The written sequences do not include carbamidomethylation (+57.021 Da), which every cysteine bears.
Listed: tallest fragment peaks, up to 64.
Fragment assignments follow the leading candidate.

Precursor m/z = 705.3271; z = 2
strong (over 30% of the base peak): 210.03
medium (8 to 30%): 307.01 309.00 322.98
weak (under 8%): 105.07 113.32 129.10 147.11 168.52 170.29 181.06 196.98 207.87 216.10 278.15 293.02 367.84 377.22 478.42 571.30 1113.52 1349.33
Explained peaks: 147.11 -> y1 +K, 278.15 -> y2 +M, 377.22 -> y3 +V, 571.30 -> y5 +GH, 216.10 -> b2 +SQ, 129.10 -> y1-H2O
Top hit: SQDEEHIGHVMK [probable, 85%]; or other [outside chance, 15%]
Precursor error: -0.6 ppm; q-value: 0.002; Protein: Uncharacterized protein (NVIE_010650, A0A060HNZ6); Protein's organism: Nitrososphaera viennensis; Neutral mass: 1408.640 Da

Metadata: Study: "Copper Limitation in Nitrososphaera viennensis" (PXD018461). Source species: Nitrososphaera viennensis EN76. Sample details: strain: EN76; material: cells; treatment: copper limitation (TETA chelator); time: 13 days; extract: TRIzol protein extract. Digestion enzyme: trypsin. Analysis was carried out on Q Exactive Plus. Fragment peaks have been charge-reduced to 1+ wherever their charge could be determined.